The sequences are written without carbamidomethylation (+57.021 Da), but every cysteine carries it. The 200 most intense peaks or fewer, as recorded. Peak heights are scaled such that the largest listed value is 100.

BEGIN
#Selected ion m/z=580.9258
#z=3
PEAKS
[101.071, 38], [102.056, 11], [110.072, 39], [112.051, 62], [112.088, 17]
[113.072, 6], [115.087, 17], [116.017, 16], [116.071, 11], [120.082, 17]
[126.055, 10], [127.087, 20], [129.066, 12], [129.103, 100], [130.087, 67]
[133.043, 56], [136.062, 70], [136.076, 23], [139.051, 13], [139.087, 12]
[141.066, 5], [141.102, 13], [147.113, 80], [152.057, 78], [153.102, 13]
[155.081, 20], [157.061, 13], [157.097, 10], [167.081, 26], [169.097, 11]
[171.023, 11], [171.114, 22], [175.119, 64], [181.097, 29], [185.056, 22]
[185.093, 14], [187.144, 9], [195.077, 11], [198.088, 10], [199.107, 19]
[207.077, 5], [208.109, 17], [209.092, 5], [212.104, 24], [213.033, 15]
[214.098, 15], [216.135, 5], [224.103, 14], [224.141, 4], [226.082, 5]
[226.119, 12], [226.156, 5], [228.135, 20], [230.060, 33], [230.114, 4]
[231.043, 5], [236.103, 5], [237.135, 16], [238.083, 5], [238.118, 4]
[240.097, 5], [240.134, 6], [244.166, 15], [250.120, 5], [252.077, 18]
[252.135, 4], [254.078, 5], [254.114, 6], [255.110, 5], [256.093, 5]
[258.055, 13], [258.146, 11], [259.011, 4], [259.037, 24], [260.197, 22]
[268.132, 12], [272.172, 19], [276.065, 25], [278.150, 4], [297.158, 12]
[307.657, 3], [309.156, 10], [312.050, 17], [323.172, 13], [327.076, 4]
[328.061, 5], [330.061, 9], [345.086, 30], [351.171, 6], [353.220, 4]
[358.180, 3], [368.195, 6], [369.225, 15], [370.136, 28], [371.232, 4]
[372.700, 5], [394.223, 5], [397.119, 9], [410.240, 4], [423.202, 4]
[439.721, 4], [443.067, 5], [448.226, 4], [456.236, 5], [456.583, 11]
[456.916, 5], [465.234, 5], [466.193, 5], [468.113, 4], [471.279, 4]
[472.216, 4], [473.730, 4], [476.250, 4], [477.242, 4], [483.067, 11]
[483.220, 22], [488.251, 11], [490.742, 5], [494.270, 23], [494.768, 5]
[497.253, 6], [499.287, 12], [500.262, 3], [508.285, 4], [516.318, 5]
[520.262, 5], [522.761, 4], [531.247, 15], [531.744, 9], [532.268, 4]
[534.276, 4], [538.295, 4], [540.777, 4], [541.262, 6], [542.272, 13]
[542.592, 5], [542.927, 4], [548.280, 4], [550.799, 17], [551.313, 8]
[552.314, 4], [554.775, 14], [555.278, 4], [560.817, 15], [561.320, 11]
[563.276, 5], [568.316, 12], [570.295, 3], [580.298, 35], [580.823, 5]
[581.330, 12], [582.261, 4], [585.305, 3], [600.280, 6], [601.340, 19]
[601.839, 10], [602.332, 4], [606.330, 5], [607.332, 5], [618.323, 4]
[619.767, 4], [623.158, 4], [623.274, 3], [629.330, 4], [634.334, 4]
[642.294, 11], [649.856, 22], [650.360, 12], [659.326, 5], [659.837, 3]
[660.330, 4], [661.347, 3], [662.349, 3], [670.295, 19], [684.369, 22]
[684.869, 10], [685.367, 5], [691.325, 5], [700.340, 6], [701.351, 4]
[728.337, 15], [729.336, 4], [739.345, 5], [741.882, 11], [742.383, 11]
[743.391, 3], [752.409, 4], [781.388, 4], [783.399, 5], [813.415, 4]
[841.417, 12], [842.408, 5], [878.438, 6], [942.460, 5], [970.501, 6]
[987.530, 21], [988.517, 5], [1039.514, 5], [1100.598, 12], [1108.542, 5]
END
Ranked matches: {"CDS(+79.97)PTLAERDQQIK": "99%"}
Molecular formula: C67H114N21O29PS; Monoisotopic mass: 1739.7550 Da; Error: +0.3 ppm; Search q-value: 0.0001; Source protein: coproporphyrinogen oxidase (NCU01546, F5H9D4); Protein positions: 75-88; Neutral mass: 1739.756 Da
Matched peaks: 101.07 -> immonium Q; 102.06 -> immonium E; 112.09 -> immonium R-NH3; 129.10 -> y1-H2O; 130.09 -> y1-NH3; 133.04 -> a1; 147.11 -> y1; 258.06 -> b2-H2O; 260.20 -> y2; 276.07 -> b2; 307.66 -> y5-NH3²⁺; 345.09 -> b3-H3PO4; 371.23 -> y3-NH3; 394.22 -> y6²⁺; 443.07 -> b3; 472.22 -> int AERD; 494.27 -> y8²⁺; 494.77 -> y8²⁺+i; 499.29 -> y4-NH3; 516.32 -> y4; 550.80 -> y9²⁺; 601.34 -> y10²⁺; 601.84 -> y10²⁺+i; 623.16 -> b5-H2O; 649.86 -> y11²⁺; 650.36 -> y11²⁺+i; 684.37 -> y12-H3PO4²⁺; 684.87 -> y12-H3PO4²⁺+i; 685.37 -> y12-H3PO4²⁺+2i; 741.88 -> y13-H3PO4²⁺; 742.38 -> y13-H3PO4²⁺+i; 970.50 -> y8-NH3; 987.53 -> y8; 1100.60 -> y9

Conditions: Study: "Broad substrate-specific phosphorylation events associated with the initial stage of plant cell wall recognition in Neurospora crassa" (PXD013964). Sample source (organism): Neurospora crassa. Digested with trypsin. Mass spectrometer: Q Exactive.